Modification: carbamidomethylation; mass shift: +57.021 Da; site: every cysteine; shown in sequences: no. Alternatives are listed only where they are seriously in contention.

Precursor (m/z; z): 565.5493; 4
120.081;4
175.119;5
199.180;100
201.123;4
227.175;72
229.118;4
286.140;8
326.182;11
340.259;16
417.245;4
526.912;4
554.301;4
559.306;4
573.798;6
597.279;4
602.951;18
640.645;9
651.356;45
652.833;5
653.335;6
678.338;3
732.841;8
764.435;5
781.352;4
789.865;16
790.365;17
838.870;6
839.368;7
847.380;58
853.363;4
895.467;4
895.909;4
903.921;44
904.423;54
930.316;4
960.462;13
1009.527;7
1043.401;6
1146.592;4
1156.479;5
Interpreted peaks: 175.119 -> y1 +R, 417.245 -> y3 +LE, 554.301 -> y4 +H, 651.356 -> y5 +P, 326.182 -> y5²⁺, 764.435 -> y6 +L, 1009.527 -> y8 +NM, 1146.592 -> y9 +H, 573.798 -> y9²⁺, 652.833 -> y11²⁺ +SA, 732.841 -> y12²⁺ +C, 789.865 -> y13²⁺ +N, 526.912 -> y13³⁺, 847.380 -> y14²⁺ +D, 903.921 -> y15²⁺ +I, 602.951 -> y15³⁺, 960.462 -> y16²⁺ +L, 640.645 -> y16³⁺, 678.338 -> y17³⁺ +L, 227.175 -> b2 +IL, 340.259 -> b3 +L, 781.352 -> y13-NH3²⁺, 838.870 -> y14-NH3²⁺, 199.180 -> a2, 201.123 -> internal-ID-CO, 229.118 -> internal-ID, 653.335 -> y11²⁺ 13C, 790.365 -> y13²⁺ 13C, 839.368 -> y14-NH3²⁺ 13C, 904.423 -> y15²⁺ 13C
Top candidate: ILLLIDNCSAHNMLPHLER, near certain
Molecular formula: C98H163N29O28S2; Mass error: +0.8 ppm; Share of listed intensity explained: 92%; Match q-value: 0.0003; Precursor neutral mass: 2258.168 Da; Residues the ladder does not order: S9-A10, N12-M13, L17-E18

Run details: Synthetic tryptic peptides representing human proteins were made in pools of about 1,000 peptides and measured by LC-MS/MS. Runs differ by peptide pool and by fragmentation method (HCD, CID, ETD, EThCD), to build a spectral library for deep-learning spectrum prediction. Recorded for this sample: run type: standard; material: synthetic tryptic peptide pool. Acquisition details: instrument Orbitrap Fusion ETD, fragmentation HCD. No biological sample was used; the peptides were synthesised.